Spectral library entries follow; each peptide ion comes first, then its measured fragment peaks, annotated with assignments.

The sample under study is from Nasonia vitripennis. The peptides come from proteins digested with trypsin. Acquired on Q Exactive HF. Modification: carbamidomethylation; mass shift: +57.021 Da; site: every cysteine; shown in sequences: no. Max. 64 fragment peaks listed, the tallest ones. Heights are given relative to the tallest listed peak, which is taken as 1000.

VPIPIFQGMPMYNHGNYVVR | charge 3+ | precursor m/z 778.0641
169.133;307 (a2)
175.119;281 (y1)
183.149;622 (internal PI-28)
197.128;788 (b2)
211.144;435 (internal PI)
215.139;104
233.164;1000
241.081;128
246.156;92
259.091;120
261.159;439
276.134;91 (internal FQ)
310.213;182 (b3)
333.154;118 (internal FQG)
358.213;123 (internal PIF)
393.223;107
422.723;83 (y7^2)
486.274;119 (internal PIFQ)
522.267;164
543.293;110 (internal PIFQG)
598.336;114
609.298;87
641.316;100
650.361;166 (y5)
674.330;157 (internal PIFQGM)
674.994;118 (y17^3)
675.325;665 (y11^2)
675.671;181
707.383;317 (y6)
741.355;120
763.439;84
769.352;207 (y13^2)
774.403;91
784.373;130
784.874;197
795.358;107
824.876;173 (y14-17^2)
833.883;86
842.387;193
844.443;210 (y7)
892.490;96
893.491;136
898.404;113 (y15-17^2)
906.405;90
906.915;702 (y15^2)
908.407;100
925.416;87
958.484;174 (y8)
971.430;209
1003.481;125 (y17-17^2)
1011.986;502 (y17^2)
1021.535;163
1026.941;236
1035.448;148
1035.950;409
1067.609;127
1068.598;98
1121.550;115 (y9)
1149.587;146
1150.588;188
1280.619;142
1281.634;150
1349.641;788 (y11)
1537.713;165 (y13)
Conf.: 99%

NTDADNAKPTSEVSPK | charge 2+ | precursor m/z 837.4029
126.055;54
127.039;40
129.102;212 (y1-18)
138.055;160
147.113;109 (y1)
163.059;37
168.065;52
175.119;33
188.103;35 (a2)
204.087;154
216.098;248 (b2)
226.154;79 (y2-18)
244.165;556 (y2)
331.126;61 (b3)
331.197;342 (y3)
402.160;77 (b4)
430.262;147 (y4)
473.239;42
487.181;33
499.173;30 (b5-18)
500.160;35 (b5-17)
514.248;35 (internal PTSEV)
517.186;100 (b5)
579.310;85 (y11^2)
601.281;40 (internal PTSEVS)
614.202;35 (b6-17)
631.226;34 (b6)
646.341;32 (y6)
667.230;29
668.219;38
672.343;159 (y13^2)
684.255;37 (b7-18)
685.239;175 (b7-17)
702.268;167 (b7)
728.830;49
729.359;47
729.851;157 (y14^2)
772.412;117
774.394;95
780.375;83 (y15^2)
798.370;30
813.349;35
820.371;40
826.414;32
828.405;171 (p-18^2)
828.895;325 (p-17^2)
829.882;44
830.362;207 (b8)
830.875;86
844.440;1000 (y8)
910.589;33
972.537;200 (y9)
1043.574;94 (y10)
1098.650;31
1157.612;114 (y11)
1244.539;43 (b12)
1272.638;120 (y12)
1343.648;107
1344.617;30
1413.599;36 (b14-17)
1430.635;165 (b14)
1456.633;30
1458.671;33
1659.739;77
Conf.: 99%

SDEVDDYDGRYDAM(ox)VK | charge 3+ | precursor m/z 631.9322
136.075;179 (imm. Y)
140.070;214
147.112;216 (y1)
157.061;516
175.072;404 (a2)
183.112;294
183.149;406
185.092;265
203.066;1000 (b2)
211.143;169
212.103;189
226.154;431
229.118;185
230.113;261
244.165;739
245.077;172
301.113;296
308.159;185
332.108;530 (b3)
464.252;177 (y4)
469.314;495
478.235;202 (y8^2)
517.839;296
518.339;594
534.212;233
555.242;173
556.229;168
556.727;177
566.355;196
574.857;282
575.360;550
585.276;179
617.278;245 (y10^2)
624.889;324
625.025;285
625.281;496
626.285;582
660.417;300
674.790;216 (y11^2)
700.308;412 (y12-64^2)
711.445;302
712.450;319
717.429;256
724.358;251
732.307;743 (y12^2)
749.841;208 (y13-64^2)
766.437;254
774.952;328
775.441;255
781.846;342 (y13^2)
782.338;184
814.367;183 (y14-64^2)
824.534;598
825.535;768
831.487;215
838.403;304
839.407;426
846.359;289 (y14^2)
938.616;196
1034.672;595
1035.673;956
1148.709;279
1149.714;587
1150.703;213
Conf.: 99%

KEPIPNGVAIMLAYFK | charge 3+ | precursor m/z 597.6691
129.102;321 (y1-18)
136.076;180 (imm. Y)
143.118;45
147.112;219 (y1)
157.133;147 (internal AI-28)
173.128;236
183.112;68
183.149;107
185.129;99 (internal AI)
187.144;45
199.180;113
201.123;1000
212.103;118 (internal PN)
217.137;122 (internal IM-28)
227.175;46
228.133;45 (internal GVA)
229.118;151
233.164;101
240.134;85 (b2-18)
245.131;80 (internal IM)
249.159;102
258.145;97 (b2)
261.158;73
269.125;134 (internal PNG)
283.142;65
294.180;216 (y2)
312.154;126
316.168;144 (internal AIM)
323.170;122
330.166;104
340.195;96 (b6^2)
348.190;75 (internal LAY)
368.703;135 (b7^2)
395.232;78
457.241;187 (y3)
468.281;371 (b4)
523.285;77
526.258;82
528.281;253 (y4)
559.347;126
618.345;75
641.367;318 (y5)
672.425;96
690.371;142
718.387;110 (b7-18)
719.373;112 (b7-17)
736.398;438 (b7)
765.388;119
766.405;64
772.406;538 (y6)
803.437;194
818.437;85 (b8-17)
835.465;133 (b8)
874.503;163
885.487;240 (y7)
894.427;44
906.494;176 (b9)
907.510;99
918.559;78
956.523;489 (y8)
973.513;89
975.538;271
1088.627;116
1235.705;91
Conf.: 99%